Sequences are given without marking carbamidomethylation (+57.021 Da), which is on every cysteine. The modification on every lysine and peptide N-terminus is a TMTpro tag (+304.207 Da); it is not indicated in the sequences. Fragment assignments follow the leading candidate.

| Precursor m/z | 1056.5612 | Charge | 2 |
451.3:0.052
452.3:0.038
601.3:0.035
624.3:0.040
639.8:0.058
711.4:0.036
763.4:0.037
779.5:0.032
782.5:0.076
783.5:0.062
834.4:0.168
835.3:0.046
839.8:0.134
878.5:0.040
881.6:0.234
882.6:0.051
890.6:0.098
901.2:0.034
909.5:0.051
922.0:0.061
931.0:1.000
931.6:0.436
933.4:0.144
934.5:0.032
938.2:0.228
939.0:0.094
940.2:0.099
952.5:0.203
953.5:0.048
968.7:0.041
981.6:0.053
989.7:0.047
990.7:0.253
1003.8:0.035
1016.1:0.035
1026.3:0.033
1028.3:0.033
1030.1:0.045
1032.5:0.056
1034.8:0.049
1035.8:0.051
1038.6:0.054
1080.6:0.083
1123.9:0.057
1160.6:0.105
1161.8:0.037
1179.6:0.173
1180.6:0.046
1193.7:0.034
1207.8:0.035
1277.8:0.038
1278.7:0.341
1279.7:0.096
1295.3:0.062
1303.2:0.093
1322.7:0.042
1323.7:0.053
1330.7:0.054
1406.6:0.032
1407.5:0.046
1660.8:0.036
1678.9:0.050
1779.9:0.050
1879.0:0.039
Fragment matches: 452.3 = b1, 624.3 = b3, 711.4 = b4, 782.5 = b5, 834.4 = y8, 835.3 = y8+i, 933.4 = y9, 952.5 = b7, 953.5 = b7+i, 1032.5 = y10, 1080.6 = b8, 1160.6 = y11, 1179.6 = b9, 1180.6 = b9+i, 1278.7 = b10, 1279.7 = b10+i, 1330.7 = y13, 1678.9 = b14, 1779.9 = b15, 1879.0 = b16
Candidate: FTASAGIQVVGDDLTVTN [0.99]
Mass error: +0.4 ppm | Explained intensity: 31% | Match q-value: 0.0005 | Protein: Alpha-enolase (ENO1, P06733) | Protein positions: 307-324 | Protein's organism: Homo sapiens | Termini: one end was not made by the enzyme

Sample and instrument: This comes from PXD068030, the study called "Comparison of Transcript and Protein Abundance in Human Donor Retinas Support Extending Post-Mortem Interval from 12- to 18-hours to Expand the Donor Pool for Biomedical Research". The sample originates from Homo sapiens. Sample details: material: retina (macular punch inferior to fovea); mixed in multiplex: post-mortem interval 12 h and 18 h, 7 donors; fraction: high pH fraction 22% acetonitrile. Digestion of the proteins employed trypsin. Note that the data were acquired on Orbitrap Eclipse with CID fragmentation. Fragment m/z values are accurate only to about 0.5.